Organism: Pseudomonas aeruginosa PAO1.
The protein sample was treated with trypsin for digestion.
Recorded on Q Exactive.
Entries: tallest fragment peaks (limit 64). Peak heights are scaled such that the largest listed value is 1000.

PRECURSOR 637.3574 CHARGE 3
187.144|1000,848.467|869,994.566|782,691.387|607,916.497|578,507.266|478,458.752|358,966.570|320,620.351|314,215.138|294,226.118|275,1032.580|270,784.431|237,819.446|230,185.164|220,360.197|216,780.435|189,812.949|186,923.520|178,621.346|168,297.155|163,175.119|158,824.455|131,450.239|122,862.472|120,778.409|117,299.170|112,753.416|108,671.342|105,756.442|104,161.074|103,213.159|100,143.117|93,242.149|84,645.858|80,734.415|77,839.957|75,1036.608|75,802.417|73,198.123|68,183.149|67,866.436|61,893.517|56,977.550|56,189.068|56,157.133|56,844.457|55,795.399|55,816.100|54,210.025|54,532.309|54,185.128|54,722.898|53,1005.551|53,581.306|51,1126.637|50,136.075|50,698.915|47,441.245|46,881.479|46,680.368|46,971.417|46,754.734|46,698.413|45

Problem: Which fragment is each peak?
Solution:
y1 +R: 175.119
y4 +GAG: 360.197
y5 +F: 507.266
y6 +I: 620.351
y7 +A: 691.387
y8 +Q: 819.446
y9 +P: 916.497
y9++: 458.752
y11 +PL: 1126.637
y13++ +RI: 698.413
y15++ +ND: 812.949
y16++ +A: 848.467
b2 +TL: 215.138
b6: 671.342
b7 +I: 784.431
b8 +P: 881.479
b8++: 441.245
b9 +L: 994.566
b12++ +PQA: 645.858
y8-NH3: 802.417
y9-NH3++: 450.239
a2: 187.144
a9: 966.570
int LA-CO: 157.133
int LA: 185.128
int PQ-CO: 198.123
int PQ: 226.118
int PQA: 297.155
int LAN: 299.170
y13++ isotope: 698.915

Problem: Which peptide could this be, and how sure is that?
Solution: TLANDRIPLPQAIFGAGR [confident]

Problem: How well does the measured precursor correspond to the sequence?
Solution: Expected m/z 637.3584; deviation -1.6 ppm.

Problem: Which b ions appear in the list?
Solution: b2, b6, b7, b8, b9 and b12.

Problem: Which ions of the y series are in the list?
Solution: y1, y4, y5, y6, y7, y8, y9, y11, y13, y15 and y16.